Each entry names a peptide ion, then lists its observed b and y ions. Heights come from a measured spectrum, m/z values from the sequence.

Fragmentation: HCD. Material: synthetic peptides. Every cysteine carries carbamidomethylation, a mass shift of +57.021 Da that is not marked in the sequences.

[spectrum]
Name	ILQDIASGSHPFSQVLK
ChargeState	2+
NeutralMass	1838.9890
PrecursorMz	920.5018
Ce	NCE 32
mz        int       Ion
-----------------------------
147.113   181       y1
227.175   325       b2
260.197   259       y2
355.234   169       b3
359.265   104       y3
470.261   719       b4
560.293   42        b11++
574.356   140       y5
583.345   80        b5
593.814   61        y11++
629.333   121       y12++
654.382   61        b6
685.875   121       y13++
721.424   82        y6
741.373   31        b14++
743.388   118       y14++
807.418   230       y15++
818.477   999       y7
863.960   174       y16++
885.468   119       b9
955.536   191       y8
1022.527  92        b10
1042.568  111       y9
1099.589  338       y10
1186.621  565       y11
1257.659  863       y12
1266.648  37        b12
1353.680  42        b13
1370.743  152       y13
1481.738  77        b14
1485.770  286       y14
1580.807  99        b15
1613.828  78        y15
1693.891  45        b16

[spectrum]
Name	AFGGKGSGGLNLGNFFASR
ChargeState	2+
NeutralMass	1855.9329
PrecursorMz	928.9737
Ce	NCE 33
mz        int       Ion
-----------------------------
175.119   154       y1
219.113   103       b2
262.151   109       y2
276.134   67        b3
333.156   44        b4
333.188   147       y3
461.251   113       b5
480.257   168       y4
518.272   160       b6
605.304   103       b7
627.325   145       y5
662.326   44        b8
719.347   15        b9
741.368   84        y6
762.900   269       y15++
791.410   156       y16++
798.389   551       y7
798.402   551       b17++
819.921   429       y17++
832.431   71        b10
893.455   179       y18++
911.473   361       y8
946.474   54        b11
1025.516  398       y9
1059.558  72        b12
1138.600  114       y10
1195.622  183       y11
1230.623  16        b14
1252.643  405       y12
1339.675  318       y13
1377.691  12        b15
1396.697  999       y14
1524.759  39        b16
1524.792  39        y15
1581.813  13        y16
1638.835  43        y17

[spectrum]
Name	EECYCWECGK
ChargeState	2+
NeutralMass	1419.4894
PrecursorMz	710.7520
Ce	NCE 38
mz        int       Ion
-----------------------------
147.113   124       y1
204.134   337       y2
259.092   109       b2
364.165   999       y3
419.123   72        b3
420.162   11        y6++
493.208   402       y4
679.287   336       y5
839.317   333       y6
1002.381  134       y7
1162.411  40        y8

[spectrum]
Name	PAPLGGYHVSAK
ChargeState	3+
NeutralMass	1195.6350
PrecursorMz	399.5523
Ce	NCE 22
mz        int       Ion
-----------------------------
147.113   22        y1
169.097   309       b2
218.150   9         y2
266.150   4         b3
271.158   25        y5++
305.182   28        y3
352.690   4         y6++
379.234   5         b4
381.201   7         y7++
397.203   30        b8++
404.250   37        y4
409.711   54        y8++
436.255   2         b5
446.737   8         b9++
466.253   54        y9++
490.253   9         b10++
493.277   11        b6
514.780   999       y10++
525.772   9         b11++
541.309   25        y5
550.298   142       y11++
656.340   7         b7
704.373   3         y6
761.394   7         y7
793.399   1         b8
818.416   95        y8
931.500   28        y9

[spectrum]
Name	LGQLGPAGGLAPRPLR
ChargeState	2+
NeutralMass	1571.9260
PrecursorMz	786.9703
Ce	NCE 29
mz        int       Ion
-----------------------------
171.113   124       b2
175.119   999       y1
299.171   904       b3
385.256   506       y3
469.277   204       b5
552.835   540       y11++
581.346   489       y12++
637.888   518       y13++
701.917   399       y14++
751.410   119       b9
1104.664  250       y11
1161.685  587       y12
1188.685  434       b13
1398.822  471       b15

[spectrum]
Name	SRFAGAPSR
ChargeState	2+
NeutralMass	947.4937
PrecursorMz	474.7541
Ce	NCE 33
mz        int       Ion
-----------------------------
175.119   963       y1
244.140   314       b2
359.204   302       y3
431.238   154       y8++
487.262   719       y5
558.299   594       y6
590.305   936       b6
705.368   999       y7
774.389   336       b8

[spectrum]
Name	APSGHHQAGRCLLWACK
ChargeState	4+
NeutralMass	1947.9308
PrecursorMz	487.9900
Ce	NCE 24
mz        int       Ion
-----------------------------
147.113   26        y1
169.097   86        b2
256.129   8         b3
294.138   7         b6++
307.143   11        y2
358.167   19        b7++
378.181   16        y3
393.686   6         b8++
412.211   11        y10+++
424.872   6         b12+++
450.210   24        b5
454.897   13        y11+++
462.567   28        b13+++
500.583   129       y12+++
524.593   16        b14+++
546.270   43        y13+++
564.260   38        y4
565.277   67        y14+++
582.294   29        y9++
587.268   20        b6
594.288   999       y15+++
617.813   89        y10++
626.638   598       y16+++
636.804   14        b12++
681.842   76        y11++
693.346   15        b13++
750.372   35        y12++
786.386   17        b14++
821.905   15        b15++